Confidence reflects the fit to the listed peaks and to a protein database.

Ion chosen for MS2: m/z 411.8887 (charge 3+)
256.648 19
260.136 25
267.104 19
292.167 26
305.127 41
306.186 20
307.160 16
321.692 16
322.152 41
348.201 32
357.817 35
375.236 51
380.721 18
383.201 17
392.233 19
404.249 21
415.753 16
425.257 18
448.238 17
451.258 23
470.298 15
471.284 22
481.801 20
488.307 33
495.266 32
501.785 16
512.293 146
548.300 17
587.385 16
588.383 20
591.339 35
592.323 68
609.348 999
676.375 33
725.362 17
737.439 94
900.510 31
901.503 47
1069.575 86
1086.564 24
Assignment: FWYKPHLSR
Conf.: very high, 99%
Other contenders: none
Elemental formula: C61H84N16O12 | Mass error: -1.0 ppm | Intensity explained: 73% | Bonds covered: 6 of 8 | From protein: Tensin-2 (TNS2, Q63HR2) | Taxon: Homo sapiens | Order taken from the database: L7-R9
Fragment annotation:
256.648 19 y4²⁺
260.136 25 unassigned
267.104 19 unassigned
292.167 26 internal YK
305.127 41 unassigned
306.186 20 unassigned
307.160 16 unassigned
321.692 16 unassigned
322.152 41 unassigned
348.201 32 internal PHL
357.817 35 unassigned
375.236 51 y3
380.721 18 unassigned
383.201 17 unassigned
392.233 19 unassigned
404.249 21 unassigned
415.753 16 unassigned
425.257 18 unassigned
448.238 17 unassigned
451.258 23 unassigned
470.298 15 unassigned
471.284 22 unassigned
481.801 20 unassigned
488.307 33 unassigned
495.266 32 y4-NH3
501.785 16 unassigned
512.293 146 y4
548.300 17 unassigned
587.385 16 unassigned
588.383 20 unassigned
591.339 35 y5-H2O
592.323 68 y5-NH3
609.348 999 y5
676.375 33 unassigned
725.362 17 unassigned
737.439 94 y6
900.510 31 y7
901.503 47 unassigned
1069.575 86 y8-NH3
1086.564 24 y8

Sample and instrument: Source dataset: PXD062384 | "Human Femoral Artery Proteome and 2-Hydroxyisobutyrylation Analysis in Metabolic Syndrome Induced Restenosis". Source species: Homo sapiens. Protease used: trypsin. The mass spectrometer was timsTOF Pro. Fragment m/z values are singly charged equivalents where a charge could be assigned, and as recorded otherwise.